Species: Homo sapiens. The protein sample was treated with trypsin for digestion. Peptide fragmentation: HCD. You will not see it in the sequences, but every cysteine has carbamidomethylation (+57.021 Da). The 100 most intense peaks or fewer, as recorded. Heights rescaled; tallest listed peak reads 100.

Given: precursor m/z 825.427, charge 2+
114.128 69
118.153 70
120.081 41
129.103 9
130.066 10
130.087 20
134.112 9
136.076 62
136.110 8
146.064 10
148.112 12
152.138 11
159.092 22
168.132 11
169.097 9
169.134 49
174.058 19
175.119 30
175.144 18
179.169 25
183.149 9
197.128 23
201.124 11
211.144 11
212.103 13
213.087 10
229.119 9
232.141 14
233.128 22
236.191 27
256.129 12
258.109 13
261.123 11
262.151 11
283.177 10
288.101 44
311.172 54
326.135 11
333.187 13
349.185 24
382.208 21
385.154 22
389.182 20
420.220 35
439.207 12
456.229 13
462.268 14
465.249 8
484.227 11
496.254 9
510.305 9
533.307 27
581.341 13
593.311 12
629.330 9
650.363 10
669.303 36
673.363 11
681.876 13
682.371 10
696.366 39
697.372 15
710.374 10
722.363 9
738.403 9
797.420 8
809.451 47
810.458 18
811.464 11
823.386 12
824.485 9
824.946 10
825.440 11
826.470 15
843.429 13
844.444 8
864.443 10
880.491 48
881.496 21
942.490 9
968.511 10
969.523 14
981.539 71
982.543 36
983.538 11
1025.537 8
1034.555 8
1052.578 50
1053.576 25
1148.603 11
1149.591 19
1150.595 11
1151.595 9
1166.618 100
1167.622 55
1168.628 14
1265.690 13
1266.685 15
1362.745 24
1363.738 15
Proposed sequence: [+42.0106]-MNPVNATALYISASR - confident, 99%
Monoisotopic mass: 1648.8243 Da
Intensity explained: 60%
Bonds covered: 14 of 14
Protein: E3 ubiquitin-protein ligase MSL2 (MSL2, Q9HCI7)
Protein positions: 1-15
Organism: Homo sapiens
Order not shown by the fragments: none
Peaks accounted for:
ion	m/z
y1 +R	175.119
y2 +S	262.151
y3 +A	333.187
y4 +S	420.220
y5 +I	533.307
y6 +Y	696.366
y7 +L	809.451
y8 +A	880.491
y9 +T	981.539
y10 +A	1052.578
y11 +N	1166.618
y12 +V	1265.690
y13 +P	1362.745
y13++	681.876
b1 +[+42.0106]-M	174.058
b2 +N	288.101
b3 +P	385.154
b4 +V	484.227
b6 +NA	669.303
y10-H2O	1034.555
y11-H2O	1148.603
y11-NH3	1149.591
y13-NH3++	673.363
b8-H2O	823.386
a1	146.064
a4	456.229
internal-PV-CO	169.134
internal-PV	197.128
internal-IS	201.124
internal-NP	212.103
internal-NPV	311.172
internal-PVNA	382.208
imm Y	136.076
y6 isotope	697.372
y7 isotope	810.458
y7 2nd isotope	811.464
y8 isotope	881.496
y9 isotope	982.543
y9 2nd isotope	983.538
y10 isotope	1053.576
y11-NH3 isotope	1150.595
y11-NH3 2nd isotope	1151.595
y11 isotope	1167.622
y11 2nd isotope	1168.628
y12 isotope	1266.685
y13 isotope	1363.738